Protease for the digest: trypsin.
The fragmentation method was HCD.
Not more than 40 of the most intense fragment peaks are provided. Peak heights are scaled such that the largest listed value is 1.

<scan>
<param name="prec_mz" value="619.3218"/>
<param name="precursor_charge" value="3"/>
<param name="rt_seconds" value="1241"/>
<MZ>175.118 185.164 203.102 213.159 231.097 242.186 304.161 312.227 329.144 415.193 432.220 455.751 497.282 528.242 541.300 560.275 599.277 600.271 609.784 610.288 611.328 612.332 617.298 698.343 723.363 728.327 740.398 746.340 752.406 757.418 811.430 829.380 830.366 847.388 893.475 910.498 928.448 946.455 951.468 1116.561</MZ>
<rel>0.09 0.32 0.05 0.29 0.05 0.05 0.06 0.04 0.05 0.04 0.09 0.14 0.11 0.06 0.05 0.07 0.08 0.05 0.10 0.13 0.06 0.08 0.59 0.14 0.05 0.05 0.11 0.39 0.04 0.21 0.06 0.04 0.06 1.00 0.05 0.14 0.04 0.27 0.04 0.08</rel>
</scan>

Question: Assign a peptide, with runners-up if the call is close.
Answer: {"VLVNDAQK[Acetyl]VTEGQQER": 0.99}

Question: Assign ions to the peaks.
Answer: 175.118 y1, 185.164 a2, 203.102 TE-CO internal, 213.159 b2, 231.097 TE internal, 304.161 y2, 312.227 b3, 329.144 VND internal, 415.193 y3-NH3, 432.220 y3, 455.751 b8++, 541.300 b5, 560.275 y4, 600.271 y5-NH3, 611.328 b11-H2O++, 612.332 b6, 617.298 y5, 723.363 b7-NH3, 728.327 y6-H2O, 740.398 b7, 746.340 y6, 829.380 y7-H2O, 830.366 y7-NH3, 847.388 y7, 893.475 b8-NH3, 910.498 b8, 928.448 y8-H2O, 946.455 y8, 1116.561 y9

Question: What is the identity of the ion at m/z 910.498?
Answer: m/z 910.498: b8, the first 8 residues (VLVNDAQK), charge 1+.